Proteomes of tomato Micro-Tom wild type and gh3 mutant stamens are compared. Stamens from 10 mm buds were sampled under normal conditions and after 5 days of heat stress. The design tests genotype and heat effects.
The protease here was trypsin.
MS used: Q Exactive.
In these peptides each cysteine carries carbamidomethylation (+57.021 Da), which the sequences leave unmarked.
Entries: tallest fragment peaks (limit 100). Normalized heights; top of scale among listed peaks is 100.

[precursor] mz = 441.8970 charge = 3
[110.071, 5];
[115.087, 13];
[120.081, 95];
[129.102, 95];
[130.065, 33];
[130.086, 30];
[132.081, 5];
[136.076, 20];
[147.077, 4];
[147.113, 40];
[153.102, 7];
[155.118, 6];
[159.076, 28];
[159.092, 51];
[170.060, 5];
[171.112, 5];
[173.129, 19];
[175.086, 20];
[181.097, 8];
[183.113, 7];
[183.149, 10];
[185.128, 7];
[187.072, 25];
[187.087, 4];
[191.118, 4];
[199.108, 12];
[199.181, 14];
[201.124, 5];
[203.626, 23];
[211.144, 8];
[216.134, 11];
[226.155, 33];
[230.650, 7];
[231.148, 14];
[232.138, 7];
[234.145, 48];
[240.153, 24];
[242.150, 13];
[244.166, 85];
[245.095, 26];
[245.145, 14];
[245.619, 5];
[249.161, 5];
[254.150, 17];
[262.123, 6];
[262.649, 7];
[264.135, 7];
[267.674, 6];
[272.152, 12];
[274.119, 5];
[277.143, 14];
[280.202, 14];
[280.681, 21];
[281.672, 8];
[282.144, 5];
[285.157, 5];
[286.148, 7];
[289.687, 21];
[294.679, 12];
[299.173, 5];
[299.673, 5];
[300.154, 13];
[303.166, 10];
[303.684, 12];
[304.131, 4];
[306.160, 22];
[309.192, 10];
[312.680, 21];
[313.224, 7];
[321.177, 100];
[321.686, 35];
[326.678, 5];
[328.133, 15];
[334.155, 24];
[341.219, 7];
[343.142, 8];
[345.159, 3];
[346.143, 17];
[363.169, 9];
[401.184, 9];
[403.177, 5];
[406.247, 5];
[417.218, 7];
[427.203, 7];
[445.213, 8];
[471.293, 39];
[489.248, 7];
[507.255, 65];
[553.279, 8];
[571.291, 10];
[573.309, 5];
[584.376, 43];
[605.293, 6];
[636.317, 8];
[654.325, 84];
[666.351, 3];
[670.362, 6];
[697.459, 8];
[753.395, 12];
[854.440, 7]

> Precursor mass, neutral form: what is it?
1322.669 Da [(m/z − 1.00728) × 3].

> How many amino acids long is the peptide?
It contains 11 residues.

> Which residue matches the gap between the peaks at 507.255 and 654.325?
Between the peaks lies a gap of 147.070, matching phenylalanine (F), for which the residue mass is 147.068.

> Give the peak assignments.
y1 +K 147.113; y2 +S 234.145; y3 +S 321.177; y4 +W 507.255; y5 +F 654.325; y6 +V 753.395; y7 +T 854.440; b2 +PK 226.155; b5 +PM(ox)T 571.291; b5^2+ 286.148; b6 +V 670.362; y1-H2O 129.102; y1-NH3 130.086; y2-H2O 216.134; y3-H2O 303.166; y4-H2O 489.248; y4-NH3^2+ 245.619; y5-H2O 636.317; b3-H2O^2+ 153.102; b4-CH4SO 406.247; b5-H2O 553.279; b5-H2O^2+ 277.143; b6-H2O^2+ 326.678; internal PM(ox)T-H2O 328.133; internal PM(ox)T 346.143; internal PM(ox)TV 445.213; immonium F 120.081; immonium W 159.092

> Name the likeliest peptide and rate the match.
PKPM(ox)TVFWSSK
Posterior probability: 99%
Close rivals: none in contention